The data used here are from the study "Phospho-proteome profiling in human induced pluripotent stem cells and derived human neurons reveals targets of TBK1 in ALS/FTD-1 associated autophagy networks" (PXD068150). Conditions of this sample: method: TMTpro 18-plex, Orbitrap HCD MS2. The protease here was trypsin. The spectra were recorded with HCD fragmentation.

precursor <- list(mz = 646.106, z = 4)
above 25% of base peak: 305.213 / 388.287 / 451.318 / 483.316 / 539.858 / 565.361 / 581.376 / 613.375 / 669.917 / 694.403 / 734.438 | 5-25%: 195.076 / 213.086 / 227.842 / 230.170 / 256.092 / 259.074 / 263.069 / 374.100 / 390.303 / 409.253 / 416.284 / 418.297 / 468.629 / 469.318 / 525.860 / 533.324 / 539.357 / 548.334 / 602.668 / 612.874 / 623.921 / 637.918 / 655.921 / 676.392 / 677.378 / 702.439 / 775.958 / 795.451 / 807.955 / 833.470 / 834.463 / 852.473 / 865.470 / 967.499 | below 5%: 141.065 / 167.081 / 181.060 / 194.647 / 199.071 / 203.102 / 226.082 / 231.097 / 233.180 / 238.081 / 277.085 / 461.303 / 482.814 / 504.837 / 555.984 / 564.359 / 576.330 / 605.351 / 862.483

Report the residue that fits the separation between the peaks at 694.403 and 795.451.
Gap 101.048: threonine (T), residue mass 101.048.

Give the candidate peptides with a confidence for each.
(+304.21)-IDK(+304.21)LM(+15.99)IEM(+15.99)DGTENK(+304.21), probability 99%

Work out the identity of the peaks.
mz,ion
203.102,int(TE-CO)
213.086,int(TE-H2O)
231.097,int(TE)
259.074,int(EM(+15.99)-H2O)
263.069,int(M(+15.99)D)
277.085,int(EM(+15.99))
305.213,tag ion
390.303,a1
418.297,b1
451.318,y1
483.316,b3++
533.324,b2
539.858,b4++
548.334,y2-NH3
565.361,y2
613.375,b5++
669.917,b6++
676.392,y3-H2O
677.378,y3-NH3
694.403,y3
734.438,b7++
795.451,y4
807.955,b8++
834.463,y5-H2O
852.473,y5
865.470,b9++
967.499,y6